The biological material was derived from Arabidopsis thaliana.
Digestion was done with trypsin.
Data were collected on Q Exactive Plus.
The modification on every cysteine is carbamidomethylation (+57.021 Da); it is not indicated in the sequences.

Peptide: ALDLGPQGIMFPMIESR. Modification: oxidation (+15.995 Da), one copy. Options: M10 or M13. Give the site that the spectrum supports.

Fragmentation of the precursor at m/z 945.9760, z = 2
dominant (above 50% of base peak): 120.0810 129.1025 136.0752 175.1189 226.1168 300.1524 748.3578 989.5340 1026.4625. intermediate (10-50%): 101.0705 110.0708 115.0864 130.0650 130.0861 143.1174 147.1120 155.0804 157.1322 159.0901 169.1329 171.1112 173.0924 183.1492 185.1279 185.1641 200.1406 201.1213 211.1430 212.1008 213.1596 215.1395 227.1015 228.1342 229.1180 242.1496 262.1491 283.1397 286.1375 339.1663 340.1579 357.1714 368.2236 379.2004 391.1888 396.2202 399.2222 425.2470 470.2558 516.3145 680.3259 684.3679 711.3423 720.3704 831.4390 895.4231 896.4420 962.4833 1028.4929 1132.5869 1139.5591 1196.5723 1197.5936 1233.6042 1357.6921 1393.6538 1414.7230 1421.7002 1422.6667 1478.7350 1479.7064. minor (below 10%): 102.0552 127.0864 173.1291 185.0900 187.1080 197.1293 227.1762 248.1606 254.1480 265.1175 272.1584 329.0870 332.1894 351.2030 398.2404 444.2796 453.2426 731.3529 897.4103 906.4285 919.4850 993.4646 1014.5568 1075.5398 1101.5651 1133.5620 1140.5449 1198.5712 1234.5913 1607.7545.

The modified site is M13, giving ALDLGPQGIMFPM(ox)IESR. Take y6 at 748.3578 and y7 at 895.4231: this evidence fits M13 and not M10.

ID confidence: near certain
What each peak is: {"101.0705": "Imm-Q", "102.0552": "Imm-E", "120.0810": "Imm-F", "157.1322": "a2", "175.1189": "y1", "185.1279": "b2", "262.1491": "y2", "272.1584": "a3", "283.1397": "GPQ internal", "286.1375": "DLG internal", "300.1524": "b3", "340.1579": "GPQG internal", "391.1888": "y3", "396.2202": "LGPQ internal", "399.2222": "LDLG internal", "470.2558": "b5", "711.3423": "y12^2", "731.3529": "y13-NH3^2", "748.3578": "y6", "895.4231": "y7", "1026.4625": "y8", "1139.5591": "y9", "1196.5723": "y10", "1421.7002": "y12"}